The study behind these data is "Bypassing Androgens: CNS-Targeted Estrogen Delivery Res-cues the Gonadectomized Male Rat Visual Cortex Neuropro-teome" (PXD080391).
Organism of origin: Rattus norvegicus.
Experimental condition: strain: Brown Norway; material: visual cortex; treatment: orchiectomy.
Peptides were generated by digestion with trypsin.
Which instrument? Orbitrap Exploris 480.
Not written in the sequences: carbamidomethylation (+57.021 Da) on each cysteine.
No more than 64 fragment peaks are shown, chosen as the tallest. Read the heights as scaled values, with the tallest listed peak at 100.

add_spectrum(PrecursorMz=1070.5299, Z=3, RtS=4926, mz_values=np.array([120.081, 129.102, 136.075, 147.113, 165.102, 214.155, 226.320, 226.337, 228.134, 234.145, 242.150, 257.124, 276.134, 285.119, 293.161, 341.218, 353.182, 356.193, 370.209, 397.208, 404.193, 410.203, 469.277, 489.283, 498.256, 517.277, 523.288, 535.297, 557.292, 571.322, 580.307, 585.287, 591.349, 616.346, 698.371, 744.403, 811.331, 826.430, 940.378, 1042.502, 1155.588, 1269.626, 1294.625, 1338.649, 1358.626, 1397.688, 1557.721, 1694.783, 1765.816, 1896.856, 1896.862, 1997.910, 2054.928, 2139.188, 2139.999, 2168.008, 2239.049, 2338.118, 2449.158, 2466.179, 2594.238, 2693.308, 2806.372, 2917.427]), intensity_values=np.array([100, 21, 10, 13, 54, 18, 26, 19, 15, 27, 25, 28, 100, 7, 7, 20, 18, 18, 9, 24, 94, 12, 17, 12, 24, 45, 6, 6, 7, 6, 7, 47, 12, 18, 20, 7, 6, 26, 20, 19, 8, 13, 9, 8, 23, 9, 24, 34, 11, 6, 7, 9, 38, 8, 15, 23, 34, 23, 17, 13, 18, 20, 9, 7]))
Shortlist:
- FQQLVQQVALGTMAHCQNLTDQLSTYSK | 99%
Mods: only the fixed ones
Formula: C138H221N39O45S2
Monoisotopic mass: 3208.5645 Da
Matched intensity: 80%
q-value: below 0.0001
From protein: Elongation factor Ts, mitochondrial (Tsfm, Q9QYU2)
Organism: Rattus norvegicus
Observed mass: 3208.568 Da
Peak annotations:
y1 147.113
y2 234.145
y3 397.208
y4 498.256
y5 585.287
y6 698.371
y7 826.430
y9 1042.502
y10 1155.588
y11 1269.626
y12 1397.688
y13 1557.721
y14 1694.783
y15 1765.816
y16 1896.856
y17 1997.910
y18 2054.928
y19 2168.008
y20 2239.049
y21 2338.118
y22 2466.179
y23 2594.238
y24 2693.308
y25 2806.372
b2 276.134
b3 404.193
b4 517.277
b5 616.346
b6 744.403
y1-H2O 129.102
y22-NH3 2449.158
y24-NH3(2+) 1338.649
y26-NH3 2917.427
a4 489.283
int(QL-CO) 214.155
int(VQ) 228.134
int(QL) 242.150
int(QQ) 257.124
int(QLV) 341.218
int(VQQ) 356.193
int(QQL) 370.209
int(QQLV) 469.277
imm F 120.081
imm Y 136.075